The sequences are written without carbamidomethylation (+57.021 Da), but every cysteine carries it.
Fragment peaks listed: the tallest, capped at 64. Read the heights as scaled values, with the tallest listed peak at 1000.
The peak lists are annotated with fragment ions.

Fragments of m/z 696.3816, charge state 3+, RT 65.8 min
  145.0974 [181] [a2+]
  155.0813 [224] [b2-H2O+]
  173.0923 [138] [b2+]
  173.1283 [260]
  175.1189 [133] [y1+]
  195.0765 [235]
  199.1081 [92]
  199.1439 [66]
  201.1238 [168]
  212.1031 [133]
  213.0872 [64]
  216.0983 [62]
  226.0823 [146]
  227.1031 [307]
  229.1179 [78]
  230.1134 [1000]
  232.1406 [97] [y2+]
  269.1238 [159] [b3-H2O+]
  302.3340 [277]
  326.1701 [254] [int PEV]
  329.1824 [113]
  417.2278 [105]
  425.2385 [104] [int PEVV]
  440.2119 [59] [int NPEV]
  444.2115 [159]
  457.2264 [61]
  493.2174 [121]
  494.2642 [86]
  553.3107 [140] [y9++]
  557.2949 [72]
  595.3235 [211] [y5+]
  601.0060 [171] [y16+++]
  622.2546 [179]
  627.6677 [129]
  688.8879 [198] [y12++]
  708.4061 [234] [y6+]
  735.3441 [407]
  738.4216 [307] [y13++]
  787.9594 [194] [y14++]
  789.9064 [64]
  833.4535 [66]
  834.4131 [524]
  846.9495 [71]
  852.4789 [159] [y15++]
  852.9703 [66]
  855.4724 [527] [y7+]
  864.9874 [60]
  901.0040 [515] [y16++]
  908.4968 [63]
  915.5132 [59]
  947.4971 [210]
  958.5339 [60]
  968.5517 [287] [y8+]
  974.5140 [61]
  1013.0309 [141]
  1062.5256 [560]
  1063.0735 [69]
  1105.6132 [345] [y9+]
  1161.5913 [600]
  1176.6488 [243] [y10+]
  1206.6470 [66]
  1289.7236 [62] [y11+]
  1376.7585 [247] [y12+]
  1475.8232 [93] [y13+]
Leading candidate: ATNPEVVSLAHLFLTYVGR
Certainty: confident, 99%
Modified residues: none
Formula: C96H151N25O27
Error: +0.9 ppm
Matched intensity: 43%
Cleavages seen: 15 of 18
Neutral mass: 2086.123 Da
Stretches of unproven order: A1-T2, T15-V17
Apparently also in the isolation window: TQVDIVLECTGR, 2+, precursor 695.85. Ions: b2+ 230.1134, b3+ 329.1824, b4+ 444.2115, y4+ 493.2174, b5+ 557.2949, y6+ 735.3441, y7+ 834.4131, y8+ 947.4971, y9+ 1062.5256, y10+ 1161.5913

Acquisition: Sample: Giardia duodenalis assemblage B. The digest was prepared with trypsin. Measured on Q Exactive HF (HCD).